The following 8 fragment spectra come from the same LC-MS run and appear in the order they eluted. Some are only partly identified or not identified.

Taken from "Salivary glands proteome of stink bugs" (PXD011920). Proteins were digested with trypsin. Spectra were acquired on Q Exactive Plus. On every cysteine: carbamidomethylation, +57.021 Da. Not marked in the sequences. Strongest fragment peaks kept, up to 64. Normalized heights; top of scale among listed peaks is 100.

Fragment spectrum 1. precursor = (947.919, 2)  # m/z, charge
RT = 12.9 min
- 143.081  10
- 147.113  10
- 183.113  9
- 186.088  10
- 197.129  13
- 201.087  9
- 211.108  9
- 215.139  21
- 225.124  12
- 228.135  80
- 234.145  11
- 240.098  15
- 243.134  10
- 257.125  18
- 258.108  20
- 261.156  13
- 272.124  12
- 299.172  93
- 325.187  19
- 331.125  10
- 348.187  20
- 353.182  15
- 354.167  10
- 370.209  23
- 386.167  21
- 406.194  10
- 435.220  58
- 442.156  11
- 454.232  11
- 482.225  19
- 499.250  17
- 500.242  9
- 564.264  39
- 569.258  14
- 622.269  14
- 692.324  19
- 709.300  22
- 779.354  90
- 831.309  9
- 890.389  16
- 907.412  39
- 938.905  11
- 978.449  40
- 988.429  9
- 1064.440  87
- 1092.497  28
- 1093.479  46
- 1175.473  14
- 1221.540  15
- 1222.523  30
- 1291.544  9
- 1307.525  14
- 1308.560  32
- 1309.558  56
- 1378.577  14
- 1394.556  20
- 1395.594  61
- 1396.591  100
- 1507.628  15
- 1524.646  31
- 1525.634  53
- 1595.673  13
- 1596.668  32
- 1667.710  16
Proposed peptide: LNAAESSEN[Deamidated]AQSQESSNK (fairly confident, 95%)
Elemental formula: C73H119N23O36; Theoretical neutral mass: 1893.8188 Da; Share of listed intensity explained: 68%; Measured neutral mass: 1893.823 Da
Annotated peaks:
- 143.081  10 [internal AA]
- 147.113  10 [y1]
- 183.113  9 [?]
- 186.088  10 [internal NA]
- 197.129  13 [?]
- 201.087  9 [internal AE]
- 211.108  9 [b2-NH3]
- 215.139  21 [?]
- 225.124  12 [?]
- 228.135  80 [b2]
- 234.145  11 [?]
- 240.098  15 [internal QE-H2O]
- 243.134  10 [?]
- 257.125  18 [internal NAA]
- 258.108  20 [internal QE]
- 261.156  13 [y2]
- 272.124  12 [internal AAE]
- 299.172  93 [b3]
- 325.187  19 [?]
- 331.125  10 [?]
- 348.187  20 [y3]
- 353.182  15 [b4-NH3]
- 354.167  10 [?]
- 370.209  23 [b4]
- 386.167  21 [internal NAAE]
- 406.194  10 [?]
- 435.220  58 [y4]
- 442.156  11 [?]
- 454.232  11 [?]
- 482.225  19 [b5-NH3]
- 499.250  17 [b5]
- 500.242  9 [?]
- 564.264  39 [y5]
- 569.258  14 [b6-NH3]
- 622.269  14 [?]
- 692.324  19 [y6]
- 709.300  22 [?]
- 779.354  90 [y7]
- 831.309  9 [?]
- 890.389  16 [y8-NH3]
- 907.412  39 [y8]
- 938.905  11 [precursor-H2O^2+]
- 978.449  40 [y9]
- 988.429  9 [b10]
- 1064.440  87 [?]
- 1092.497  28 [?]
- 1093.479  46 [y10]
- 1175.473  14 [?]
- 1221.540  15 [?]
- 1222.523  30 [y11]
- 1291.544  9 [y12-H2O]
- 1307.525  14 [?]
- 1308.560  32 [?]
- 1309.558  56 [y12]
- 1378.577  14 [y13-H2O]
- 1394.556  20 [?]
- 1395.594  61 [?]
- 1396.591  100 [y13]
- 1507.628  15 [y14-H2O]
- 1524.646  31 [?]
- 1525.634  53 [y14]
- 1595.673  13 [?]
- 1596.668  32 [y15]
- 1667.710  16 [y16]

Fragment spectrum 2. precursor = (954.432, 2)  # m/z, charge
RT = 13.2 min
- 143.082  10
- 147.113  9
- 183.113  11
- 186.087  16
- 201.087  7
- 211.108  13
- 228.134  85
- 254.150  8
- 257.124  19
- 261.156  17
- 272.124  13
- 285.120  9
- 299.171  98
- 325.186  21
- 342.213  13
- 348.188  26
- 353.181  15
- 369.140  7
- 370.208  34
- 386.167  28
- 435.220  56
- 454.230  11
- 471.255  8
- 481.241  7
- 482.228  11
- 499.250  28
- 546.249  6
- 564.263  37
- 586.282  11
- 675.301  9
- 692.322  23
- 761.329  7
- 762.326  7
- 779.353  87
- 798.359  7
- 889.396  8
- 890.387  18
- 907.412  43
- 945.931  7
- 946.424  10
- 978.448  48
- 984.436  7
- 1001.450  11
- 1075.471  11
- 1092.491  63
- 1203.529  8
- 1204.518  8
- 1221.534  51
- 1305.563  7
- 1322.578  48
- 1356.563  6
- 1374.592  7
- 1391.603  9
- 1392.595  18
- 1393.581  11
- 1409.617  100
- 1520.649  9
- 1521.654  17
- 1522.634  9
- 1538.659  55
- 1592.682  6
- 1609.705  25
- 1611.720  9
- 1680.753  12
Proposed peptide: LNAAESSE[Methyl]NAQSQESSNK (doubtful, 35%); alternatively other (leaning, 65%)
Measured neutral mass: 1906.849 Da
Annotated peaks:
- 143.082  10 [internal AA]
- 147.113  9 [y1]
- 183.113  11 [?]
- 186.087  16 [internal NA]
- 201.087  7 [internal AE]
- 211.108  13 [b2-NH3]
- 228.134  85 [b2]
- 254.150  8 [?]
- 257.124  19 [internal NAA]
- 261.156  17 [y2]
- 272.124  13 [internal AAE]
- 285.120  9 [?]
- 299.171  98 [b3]
- 325.186  21 [?]
- 342.213  13 [a4]
- 348.188  26 [y3]
- 353.181  15 [b4-NH3]
- 369.140  7 [?]
- 370.208  34 [b4]
- 386.167  28 [internal NAAE]
- 435.220  56 [y4]
- 454.230  11 [?]
- 471.255  8 [a5]
- 481.241  7 [b5-H2O]
- 482.228  11 [b5-NH3]
- 499.250  28 [b5]
- 546.249  6 [y5-H2O]
- 564.263  37 [y5]
- 586.282  11 [b6]
- 675.301  9 [y6-NH3]
- 692.322  23 [y6]
- 761.329  7 [?]
- 762.326  7 [y7-NH3]
- 779.353  87 [y7]
- 798.359  7 [b8-H2O]
- 889.396  8 [y8-H2O]
- 890.387  18 [y8-NH3]
- 907.412  43 [y8]
- 945.931  7 [?]
- 946.424  10 [?]
- 978.448  48 [y9]
- 984.436  7 [b10-NH3]
- 1001.450  11 [b10]
- 1075.471  11 [y10-NH3]
- 1092.491  63 [y10]
- 1203.529  8 [?]
- 1204.518  8 [?]
- 1221.534  51 [?]
- 1305.563  7 [y12-NH3]
- 1322.578  48 [y12]
- 1356.563  6 [?]
- 1374.592  7 [?]
- 1391.603  9 [y13-H2O]
- 1392.595  18 [y13-NH3]
- 1393.581  11 [?]
- 1409.617  100 [y13]
- 1520.649  9 [y14-H2O]
- 1521.654  17 [y14-H2O isotope]
- 1522.634  9 [?]
- 1538.659  55 [y14]
- 1592.682  6 [?]
- 1609.705  25 [y15]
- 1611.720  9 [?]
- 1680.753  12 [?]

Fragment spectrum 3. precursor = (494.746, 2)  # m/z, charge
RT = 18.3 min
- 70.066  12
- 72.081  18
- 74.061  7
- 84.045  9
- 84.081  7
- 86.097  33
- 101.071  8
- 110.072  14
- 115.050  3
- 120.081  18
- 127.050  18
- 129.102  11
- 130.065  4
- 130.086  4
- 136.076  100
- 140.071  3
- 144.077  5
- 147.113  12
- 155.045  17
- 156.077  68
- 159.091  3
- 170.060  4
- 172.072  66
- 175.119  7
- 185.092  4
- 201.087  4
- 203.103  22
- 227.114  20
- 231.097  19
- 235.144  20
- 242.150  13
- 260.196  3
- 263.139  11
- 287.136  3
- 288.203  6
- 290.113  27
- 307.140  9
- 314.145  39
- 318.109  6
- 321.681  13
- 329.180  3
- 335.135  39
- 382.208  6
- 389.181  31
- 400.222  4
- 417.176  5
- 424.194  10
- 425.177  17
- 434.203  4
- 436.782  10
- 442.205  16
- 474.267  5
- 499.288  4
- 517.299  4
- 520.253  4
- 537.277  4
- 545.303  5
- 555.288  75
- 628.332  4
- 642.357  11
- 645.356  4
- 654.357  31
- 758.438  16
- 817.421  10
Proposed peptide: GNYVLQSAH (confident, 99%)
Elemental formula: C43H65N13O14; Theoretical neutral mass: 987.4774 Da; Share of listed intensity explained: 68%; Measured neutral mass: 987.477 Da; Cleavage: one end was not made by the enzyme
Annotated peaks:
- 70.066  12 [?]
- 72.081  18 [imm(V)]
- 74.061  7 [?]
- 84.045  9 [imm(Q-NH3)]
- 84.081  7 [?]
- 86.097  33 [imm(L/I)]
- 101.071  8 [imm(Q)]
- 110.072  14 [imm(H)]
- 115.050  3 [?]
- 120.081  18 [?]
- 127.050  18 [?]
- 129.102  11 [?]
- 130.065  4 [?]
- 130.086  4 [?]
- 136.076  100 [imm(Y)]
- 140.071  3 [?]
- 144.077  5 [a2]
- 147.113  12 [?]
- 155.045  17 [b2-NH3]
- 156.077  68 [y1]
- 159.091  3 [?]
- 170.060  4 [?]
- 172.072  66 [b2]
- 175.119  7 [?]
- 185.092  4 [?]
- 201.087  4 [?]
- 203.103  22 [?]
- 227.114  20 [y2]
- 231.097  19 [?]
- 235.144  20 [internal YV-CO]
- 242.150  13 [internal LQ]
- 260.196  3 [?]
- 263.139  11 [internal YV]
- 287.136  3 [internal QSA]
- 288.203  6 [?]
- 290.113  27 [?]
- 307.140  9 [a3]
- 314.145  39 [y3]
- 318.109  6 [b3-NH3]
- 321.681  13 [?]
- 329.180  3 [internal LQS]
- 335.135  39 [b3]
- 382.208  6 [?]
- 389.181  31 [?]
- 400.222  4 [internal LQSA]
- 417.176  5 [b4-NH3]
- 424.194  10 [y4-H2O]
- 425.177  17 [y4-NH3]
- 434.203  4 [b4]
- 436.782  10 [?]
- 442.205  16 [y4]
- 474.267  5 [?]
- 499.288  4 [?]
- 517.299  4 [?]
- 520.253  4 [?]
- 537.277  4 [y5-H2O]
- 545.303  5 [?]
- 555.288  75 [y5]
- 628.332  4 [?]
- 642.357  11 [?]
- 645.356  4 [?]
- 654.357  31 [y6]
- 758.438  16 [?]
- 817.421  10 [y7]

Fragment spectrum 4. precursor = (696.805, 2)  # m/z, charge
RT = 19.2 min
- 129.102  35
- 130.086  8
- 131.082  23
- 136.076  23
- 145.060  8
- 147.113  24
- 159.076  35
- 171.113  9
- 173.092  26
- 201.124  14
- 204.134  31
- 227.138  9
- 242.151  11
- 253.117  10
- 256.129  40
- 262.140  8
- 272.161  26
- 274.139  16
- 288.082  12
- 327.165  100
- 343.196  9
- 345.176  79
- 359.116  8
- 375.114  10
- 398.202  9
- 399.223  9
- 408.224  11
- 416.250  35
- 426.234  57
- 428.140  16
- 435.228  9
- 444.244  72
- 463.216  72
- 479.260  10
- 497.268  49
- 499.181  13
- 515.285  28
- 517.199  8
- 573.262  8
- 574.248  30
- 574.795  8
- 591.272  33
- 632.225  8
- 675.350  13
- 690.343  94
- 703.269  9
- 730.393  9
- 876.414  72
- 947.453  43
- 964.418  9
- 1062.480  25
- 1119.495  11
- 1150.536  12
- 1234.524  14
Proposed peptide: ASN[Deamidated]GDAWVQGSDGK (confident, 98%)
Elemental formula: C57H85N17O24; Theoretical neutral mass: 1391.5953 Da; Share of listed intensity explained: 46%; Measured neutral mass: 1391.595 Da
Annotated peaks:
- 129.102  35 [y1-H2O]
- 130.086  8 [y1-NH3]
- 131.082  23 [a2]
- 136.076  23 [?]
- 145.060  8 [internal GS]
- 147.113  24 [y1]
- 159.076  35 [b2]
- 171.113  9 [?]
- 173.092  26 [?]
- 201.124  14 [?]
- 204.134  31 [y2]
- 227.138  9 [?]
- 242.151  11 [?]
- 253.117  10 [?]
- 256.129  40 [?]
- 262.140  8 [?]
- 272.161  26 [?]
- 274.139  16 [?]
- 288.082  12 [internal N[Deamidated]GD]
- 327.165  100 [?]
- 343.196  9 [?]
- 345.176  79 [?]
- 359.116  8 [?]
- 375.114  10 [internal SN[Deamidated]GD]
- 398.202  9 [?]
- 399.223  9 [?]
- 408.224  11 [?]
- 416.250  35 [?]
- 426.234  57 [?]
- 428.140  16 [b5-H2O]
- 435.228  9 [?]
- 444.244  72 [?]
- 463.216  72 [y5]
- 479.260  10 [?]
- 497.268  49 [?]
- 499.181  13 [b6-H2O]
- 515.285  28 [?]
- 517.199  8 [?]
- 573.262  8 [y6-H2O]
- 574.248  30 [y6-NH3]
- 574.795  8 [?]
- 591.272  33 [y6]
- 632.225  8 [?]
- 675.350  13 [?]
- 690.343  94 [y7]
- 703.269  9 [b7]
- 730.393  9 [?]
- 876.414  72 [y8]
- 947.453  43 [y9]
- 964.418  9 [?]
- 1062.480  25 [y10]
- 1119.495  11 [y11]
- 1150.536  12 [?]
- 1234.524  14 [y12]

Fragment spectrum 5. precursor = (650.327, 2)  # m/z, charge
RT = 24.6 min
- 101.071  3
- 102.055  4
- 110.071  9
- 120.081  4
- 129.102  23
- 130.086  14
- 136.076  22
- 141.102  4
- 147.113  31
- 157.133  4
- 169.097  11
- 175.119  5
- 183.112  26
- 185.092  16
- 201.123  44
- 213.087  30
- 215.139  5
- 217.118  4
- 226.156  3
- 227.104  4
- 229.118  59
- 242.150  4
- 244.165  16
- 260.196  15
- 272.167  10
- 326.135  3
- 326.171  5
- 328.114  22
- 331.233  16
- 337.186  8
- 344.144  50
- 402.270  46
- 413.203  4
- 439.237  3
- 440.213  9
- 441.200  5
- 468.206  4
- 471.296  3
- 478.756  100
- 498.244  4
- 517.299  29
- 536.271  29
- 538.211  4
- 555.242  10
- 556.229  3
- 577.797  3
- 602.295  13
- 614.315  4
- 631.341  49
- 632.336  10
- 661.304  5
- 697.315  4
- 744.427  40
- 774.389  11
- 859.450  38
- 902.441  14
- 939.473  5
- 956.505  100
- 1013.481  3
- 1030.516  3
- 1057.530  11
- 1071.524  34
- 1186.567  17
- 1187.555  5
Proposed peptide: LDDPDLNN[Deamidated]AALK (confident, 99%)
Elemental formula: C55H90N14O22; Theoretical neutral mass: 1298.6354 Da; Share of listed intensity explained: 78%; Measured neutral mass: 1298.639 Da
Annotated peaks:
- 101.071  3 [?]
- 102.055  4 [?]
- 110.071  9 [?]
- 120.081  4 [?]
- 129.102  23 [y1-H2O]
- 130.086  14 [y1-NH3]
- 136.076  22 [?]
- 141.102  4 [?]
- 147.113  31 [y1]
- 157.133  4 [?]
- 169.097  11 [?]
- 175.119  5 [?]
- 183.112  26 [?]
- 185.092  16 [internal DP-CO]
- 201.123  44 [a2]
- 213.087  30 [internal DP]
- 215.139  5 [?]
- 217.118  4 [?]
- 226.156  3 [?]
- 227.104  4 [?]
- 229.118  59 [b2]
- 242.150  4 [?]
- 244.165  16 [?]
- 260.196  15 [y2]
- 272.167  10 [?]
- 326.135  3 [b3-H2O]
- 326.171  5 [internal PDL]
- 328.114  22 [internal DDP]
- 331.233  16 [y3]
- 337.186  8 [?]
- 344.144  50 [b3]
- 402.270  46 [y4]
- 413.203  4 [a4]
- 439.237  3 [?]
- 440.213  9 [internal PDLN]
- 441.200  5 [b4]
- 468.206  4 [?]
- 471.296  3 [?]
- 478.756  100 [y9^2+]
- 498.244  4 [?]
- 517.299  29 [y5]
- 536.271  29 [y10^2+]
- 538.211  4 [b5-H2O]
- 555.242  10 [internal PDLNN[Deamidated]]
- 556.229  3 [b5]
- 577.797  3 [?]
- 602.295  13 [?]
- 614.315  4 [y6-NH3]
- 631.341  49 [y6]
- 632.336  10 [?]
- 661.304  5 [?]
- 697.315  4 [?]
- 744.427  40 [y7]
- 774.389  11 [?]
- 859.450  38 [y8]
- 902.441  14 [?]
- 939.473  5 [y9-NH3]
- 956.505  100 [y9]
- 1013.481  3 [?]
- 1030.516  3 [?]
- 1057.530  11 [?]
- 1071.524  34 [y10]
- 1186.567  17 [y11]
- 1187.555  5 [?]

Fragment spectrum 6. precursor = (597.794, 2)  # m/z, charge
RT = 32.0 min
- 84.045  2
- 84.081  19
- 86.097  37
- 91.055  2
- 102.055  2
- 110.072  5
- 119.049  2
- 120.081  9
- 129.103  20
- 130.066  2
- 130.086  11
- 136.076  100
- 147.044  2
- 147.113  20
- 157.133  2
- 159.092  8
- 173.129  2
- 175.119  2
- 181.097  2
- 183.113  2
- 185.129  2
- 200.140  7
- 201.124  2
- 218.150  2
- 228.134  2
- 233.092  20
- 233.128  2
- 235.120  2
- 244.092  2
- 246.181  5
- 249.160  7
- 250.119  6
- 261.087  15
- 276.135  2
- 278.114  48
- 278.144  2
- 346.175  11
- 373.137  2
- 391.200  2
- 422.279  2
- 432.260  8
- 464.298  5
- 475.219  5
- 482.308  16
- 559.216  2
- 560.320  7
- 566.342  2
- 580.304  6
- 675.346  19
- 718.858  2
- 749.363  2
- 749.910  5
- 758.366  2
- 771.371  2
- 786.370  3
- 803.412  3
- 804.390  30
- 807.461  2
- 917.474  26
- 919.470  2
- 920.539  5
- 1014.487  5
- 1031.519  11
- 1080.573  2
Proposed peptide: YNIEN[Deamidated]QWVK (confident, 99%)
Elemental formula: C55H79N13O17; Theoretical neutral mass: 1193.5717 Da; Share of listed intensity explained: 74%; Measured neutral mass: 1193.573 Da
Annotated peaks:
- 84.045  2 [imm(E-H2O)]
- 84.081  19 [imm(K-NH3)]
- 86.097  37 [imm(L/I)]
- 91.055  2 [?]
- 102.055  2 [imm(E)]
- 110.072  5 [?]
- 119.049  2 [?]
- 120.081  9 [?]
- 129.103  20 [y1-H2O]
- 130.066  2 [?]
- 130.086  11 [y1-NH3]
- 136.076  100 [imm(Y)]
- 147.044  2 [?]
- 147.113  20 [y1]
- 157.133  2 [?]
- 159.092  8 [imm(W)]
- 173.129  2 [?]
- 175.119  2 [?]
- 181.097  2 [?]
- 183.113  2 [?]
- 185.129  2 [?]
- 200.140  7 [internal NI-CO]
- 201.124  2 [?]
- 218.150  2 [?]
- 228.134  2 [internal NI]
- 233.092  20 [?]
- 233.128  2 [?]
- 235.120  2 [?]
- 244.092  2 [internal N[Deamidated]Q]
- 246.181  5 [y2]
- 249.160  7 [?]
- 250.119  6 [a2]
- 261.087  15 [b2-NH3]
- 276.135  2 [?]
- 278.114  48 [b2]
- 278.144  2 [?]
- 346.175  11 [?]
- 373.137  2 [internal EN[Deamidated]Q]
- 391.200  2 [b3]
- 422.279  2 [?]
- 432.260  8 [y3]
- 464.298  5 [?]
- 475.219  5 [?]
- 482.308  16 [?]
- 559.216  2 [internal EN[Deamidated]QW]
- 560.320  7 [y4]
- 566.342  2 [?]
- 580.304  6 [?]
- 675.346  19 [y5]
- 718.858  2 [?]
- 749.363  2 [?]
- 749.910  5 [?]
- 758.366  2 [?]
- 771.371  2 [?]
- 786.370  3 [?]
- 803.412  3 [?]
- 804.390  30 [y6]
- 807.461  2 [?]
- 917.474  26 [y7]
- 919.470  2 [?]
- 920.539  5 [?]
- 1014.487  5 [y8-NH3]
- 1031.519  11 [y8]
- 1080.573  2 [?]

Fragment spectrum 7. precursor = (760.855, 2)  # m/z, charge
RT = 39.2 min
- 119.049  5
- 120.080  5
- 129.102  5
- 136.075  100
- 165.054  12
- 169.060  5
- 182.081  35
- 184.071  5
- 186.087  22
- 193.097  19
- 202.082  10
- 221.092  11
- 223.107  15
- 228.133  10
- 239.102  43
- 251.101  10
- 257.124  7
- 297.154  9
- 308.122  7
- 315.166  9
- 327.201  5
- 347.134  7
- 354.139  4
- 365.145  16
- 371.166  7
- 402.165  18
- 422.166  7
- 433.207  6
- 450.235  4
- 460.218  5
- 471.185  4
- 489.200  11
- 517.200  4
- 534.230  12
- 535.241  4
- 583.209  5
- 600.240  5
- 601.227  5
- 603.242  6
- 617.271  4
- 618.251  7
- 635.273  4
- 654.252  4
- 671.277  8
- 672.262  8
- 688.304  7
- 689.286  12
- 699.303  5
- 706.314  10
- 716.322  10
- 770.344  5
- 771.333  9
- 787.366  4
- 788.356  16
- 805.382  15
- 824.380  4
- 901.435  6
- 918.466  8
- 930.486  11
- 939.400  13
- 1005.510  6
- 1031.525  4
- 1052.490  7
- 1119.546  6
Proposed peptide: ANANYTAVINSYGY (confident, 98%)
Elemental formula: C68H97N17O23; Theoretical neutral mass: 1519.6943 Da; Share of listed intensity explained: 76%; Measured neutral mass: 1519.695 Da; Cleavage: one end was not made by the enzyme
Annotated peaks:
- 119.049  5 [?]
- 120.080  5 [?]
- 129.102  5 [?]
- 136.075  100 [imm(Y)]
- 165.054  12 [?]
- 169.060  5 [b2-NH3]
- 182.081  35 [y1]
- 184.071  5 [internal NS-H2O]
- 186.087  22 [b2]
- 193.097  19 [?]
- 202.082  10 [internal NS]
- 221.092  11 [y2-H2O]
- 223.107  15 [internal SY-CO]
- 228.133  10 [internal IN]
- 239.102  43 [y2]
- 251.101  10 [internal SY]
- 257.124  7 [b3]
- 297.154  9 [internal INS-H2O]
- 308.122  7 [internal SYG]
- 315.166  9 [internal INS]
- 327.201  5 [internal VIN]
- 347.134  7 [internal NSY-H2O]
- 354.139  4 [b4-NH3]
- 365.145  16 [internal NSY]
- 371.166  7 [b4]
- 402.165  18 [y3]
- 422.166  7 [internal NSYG]
- 433.207  6 [?]
- 450.235  4 [?]
- 460.218  5 [?]
- 471.185  4 [y4-H2O]
- 489.200  11 [y4]
- 517.200  4 [b5-NH3]
- 534.230  12 [b5]
- 535.241  4 [?]
- 583.209  5 [?]
- 600.240  5 [?]
- 601.227  5 [?]
- 603.242  6 [y5]
- 617.271  4 [b6-H2O]
- 618.251  7 [b6-NH3]
- 635.273  4 [b6]
- 654.252  4 [?]
- 671.277  8 [?]
- 672.262  8 [?]
- 688.304  7 [b7-H2O]
- 689.286  12 [b7-NH3]
- 699.303  5 [y6-NH3]
- 706.314  10 [b7]
- 716.322  10 [y6]
- 770.344  5 [?]
- 771.333  9 [?]
- 787.366  4 [b8-H2O]
- 788.356  16 [b8-NH3]
- 805.382  15 [b8]
- 824.380  4 [?]
- 901.435  6 [b9-NH3]
- 918.466  8 [b9]
- 930.486  11 [?]
- 939.400  13 [?]
- 1005.510  6 [?]
- 1031.525  4 [?]
- 1052.490  7 [?]
- 1119.546  6 [b11]

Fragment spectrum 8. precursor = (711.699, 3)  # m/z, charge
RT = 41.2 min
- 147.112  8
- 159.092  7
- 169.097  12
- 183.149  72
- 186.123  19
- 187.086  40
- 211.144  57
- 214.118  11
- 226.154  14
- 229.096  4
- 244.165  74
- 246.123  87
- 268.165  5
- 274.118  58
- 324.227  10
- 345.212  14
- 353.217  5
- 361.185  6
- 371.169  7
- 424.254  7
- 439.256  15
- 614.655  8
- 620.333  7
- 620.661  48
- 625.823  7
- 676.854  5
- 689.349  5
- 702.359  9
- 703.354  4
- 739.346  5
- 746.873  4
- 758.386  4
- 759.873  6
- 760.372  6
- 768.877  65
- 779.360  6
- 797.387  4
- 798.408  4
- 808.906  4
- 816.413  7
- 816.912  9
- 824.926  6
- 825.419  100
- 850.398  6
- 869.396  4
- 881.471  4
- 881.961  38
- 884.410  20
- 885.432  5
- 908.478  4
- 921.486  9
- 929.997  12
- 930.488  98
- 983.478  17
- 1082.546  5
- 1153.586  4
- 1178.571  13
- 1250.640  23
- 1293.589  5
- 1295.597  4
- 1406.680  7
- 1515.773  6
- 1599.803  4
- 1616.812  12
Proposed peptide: SWPLLN[Deamidated]SRPTQICAYTPK (fairly confident, 90%)
Elemental formula: C96H149N25O28S; Theoretical neutral mass: 2132.0725 Da; Share of listed intensity explained: 71%; Measured neutral mass: 2132.075 Da
Annotated peaks:
- 147.112  8 [y1]
- 159.092  7 [imm(W)]
- 169.097  12 [?]
- 183.149  72 [internal PL-CO]
- 186.123  19 [?]
- 187.086  40 [?]
- 211.144  57 [internal PL]
- 214.118  11 [?]
- 226.154  14 [y2-H2O]
- 229.096  4 [?]
- 244.165  74 [y2]
- 246.123  87 [a2]
- 268.165  5 [?]
- 274.118  58 [b2]
- 324.227  10 [internal PLL]
- 345.212  14 [y3]
- 353.217  5 [?]
- 361.185  6 [?]
- 371.169  7 [b3]
- 424.254  7 [?]
- 439.256  15 [internal PLLN[Deamidated]]
- 614.655  8 [?]
- 620.333  7 [?]
- 620.661  48 [y16^3+]
- 625.823  7 [?]
- 676.854  5 [?]
- 689.349  5 [?]
- 702.359  9 [y12-H2O^2+]
- 703.354  4 [?]
- 739.346  5 [y6]
- 746.873  4 [?]
- 758.386  4 [?]
- 759.873  6 [y13-H2O^2+]
- 760.372  6 [y13-H2O^2+ isotope]
- 768.877  65 [y13^2+]
- 779.360  6 [?]
- 797.387  4 [?]
- 798.408  4 [?]
- 808.906  4 [?]
- 816.413  7 [y14-H2O^2+]
- 816.912  9 [y14-NH3^2+]
- 824.926  6 [?]
- 825.419  100 [y14^2+]
- 850.398  6 [?]
- 869.396  4 [?]
- 881.471  4 [?]
- 881.961  38 [y15^2+]
- 884.410  20 [?]
- 885.432  5 [?]
- 908.478  4 [?]
- 921.486  9 [y16-H2O^2+]
- 929.997  12 [?]
- 930.488  98 [y16^2+]
- 983.478  17 [?]
- 1082.546  5 [?]
- 1153.586  4 [b10]
- 1178.571  13 [?]
- 1250.640  23 [?]
- 1293.589  5 [?]
- 1295.597  4 [?]
- 1406.680  7 [?]
- 1515.773  6 [?]
- 1599.803  4 [?]
- 1616.812  12 [?]